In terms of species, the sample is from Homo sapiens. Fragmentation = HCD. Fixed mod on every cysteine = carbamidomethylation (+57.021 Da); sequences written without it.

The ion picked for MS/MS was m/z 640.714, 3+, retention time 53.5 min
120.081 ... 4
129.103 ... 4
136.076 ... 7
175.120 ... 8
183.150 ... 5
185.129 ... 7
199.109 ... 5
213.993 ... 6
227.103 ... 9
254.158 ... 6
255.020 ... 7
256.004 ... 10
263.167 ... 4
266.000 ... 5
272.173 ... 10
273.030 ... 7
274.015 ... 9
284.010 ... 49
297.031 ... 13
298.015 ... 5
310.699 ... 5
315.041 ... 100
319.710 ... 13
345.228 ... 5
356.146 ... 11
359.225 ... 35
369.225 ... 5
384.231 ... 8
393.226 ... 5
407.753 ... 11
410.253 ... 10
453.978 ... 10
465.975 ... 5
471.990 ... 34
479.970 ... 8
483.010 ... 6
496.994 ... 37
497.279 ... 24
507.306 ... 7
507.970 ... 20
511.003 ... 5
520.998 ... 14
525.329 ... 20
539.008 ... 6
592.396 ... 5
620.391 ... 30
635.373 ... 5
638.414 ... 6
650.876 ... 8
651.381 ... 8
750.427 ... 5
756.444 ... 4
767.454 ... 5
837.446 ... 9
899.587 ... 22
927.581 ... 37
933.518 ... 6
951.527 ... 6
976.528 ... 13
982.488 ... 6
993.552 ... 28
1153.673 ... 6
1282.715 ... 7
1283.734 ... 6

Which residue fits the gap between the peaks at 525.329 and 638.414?
The gap comes to 113.085. The residue that fits is leucine or isoleucine (L/I), residue mass 113.084.

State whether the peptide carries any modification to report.
Negative.

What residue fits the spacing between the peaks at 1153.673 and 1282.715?
Spacing 129.042 -> glutamate (E), residue mass 129.043.

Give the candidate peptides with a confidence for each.
PGVRPLPPLPEELPRPR 99%

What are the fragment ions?
y(1) 175.120, b(5)++ 254.158, y(4)++ 263.167, y(2) 272.173, b(6)++ 310.699, y(5)++ 319.710, PEE internal 356.146, b(7)++ 359.225, y(6)++ 384.231, b(4)-NH3 393.226, b(8)++ 407.753, b(4) 410.253, y(8)++ 497.279, b(5) 507.306, y(4) 525.329, a(6) 592.396, b(6) 620.391, y(5) 638.414, y(11)++ 650.876, y(11)++ isotope 651.381, y(6)-NH3 750.427, y(6) 767.454, a(9) 899.587, b(9) 927.581, y(8)-NH3 976.528, y(8) 993.552, b(11) 1153.673, b(12) 1282.715

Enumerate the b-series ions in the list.
b4, b5, b6, b7, b8, b9, b11 and b12.

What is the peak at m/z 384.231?
You are looking at y(6)++ at m/z 384.231, which corresponds to the last 6 residues (ELPRPR), charge 2+.

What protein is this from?
Potassium voltage-gated channel subfamily A member 5 (KCNA5, P22460), residues 73 to 89.

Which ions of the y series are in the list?
y1, y2, y4, y5, y6, y8 and y11.